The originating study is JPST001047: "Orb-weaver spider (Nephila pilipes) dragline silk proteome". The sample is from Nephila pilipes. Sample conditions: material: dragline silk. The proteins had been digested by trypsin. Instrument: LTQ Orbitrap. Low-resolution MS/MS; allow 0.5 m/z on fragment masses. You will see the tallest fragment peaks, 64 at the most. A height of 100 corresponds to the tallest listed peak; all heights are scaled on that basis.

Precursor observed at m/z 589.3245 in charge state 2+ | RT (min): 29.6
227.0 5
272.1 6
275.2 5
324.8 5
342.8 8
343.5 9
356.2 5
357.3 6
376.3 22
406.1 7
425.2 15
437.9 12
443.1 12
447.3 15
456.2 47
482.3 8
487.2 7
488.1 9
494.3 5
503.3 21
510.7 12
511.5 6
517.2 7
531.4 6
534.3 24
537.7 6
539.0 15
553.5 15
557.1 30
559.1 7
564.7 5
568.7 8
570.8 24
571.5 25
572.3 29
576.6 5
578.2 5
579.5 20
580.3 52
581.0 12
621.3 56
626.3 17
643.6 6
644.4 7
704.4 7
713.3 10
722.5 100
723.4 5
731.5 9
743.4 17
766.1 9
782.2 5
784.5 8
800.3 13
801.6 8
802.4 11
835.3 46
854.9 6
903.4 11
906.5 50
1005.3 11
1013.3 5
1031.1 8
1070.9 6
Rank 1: TAVAITSSATQK
Confidence: 99%
Competing matches: none close
PTMs: none | Elemental formula: C49H88N14O19 | Theoretical neutral mass: 1176.6350 Da | Bonds covered: 10 of 11 | Organism: Nephila pilipes
Fragment annotation:
| m/z | ion |
|---|---|
| 272.1 | b3 |
| 275.2 | y2 |
| 376.3 | y3 |
| 447.3 | y4 |
| 456.2 | b5 |
| 503.3 | y10^2 |
| 534.3 | y5 |
| 539.0 | y11^2 |
| 557.1 | b6 |
| 580.3 | precursor-H2O^2 |
| 621.3 | y6 |
| 626.3 | b7-H2O |
| 644.4 | b7 |
| 704.4 | y7-H2O |
| 713.3 | b8-H2O |
| 722.5 | y7 |
| 723.4 | y7+i |
| 731.5 | b8 |
| 784.5 | b9-H2O |
| 802.4 | b9 |
| 835.3 | y8 |
| 903.4 | b10 |
| 906.5 | y9 |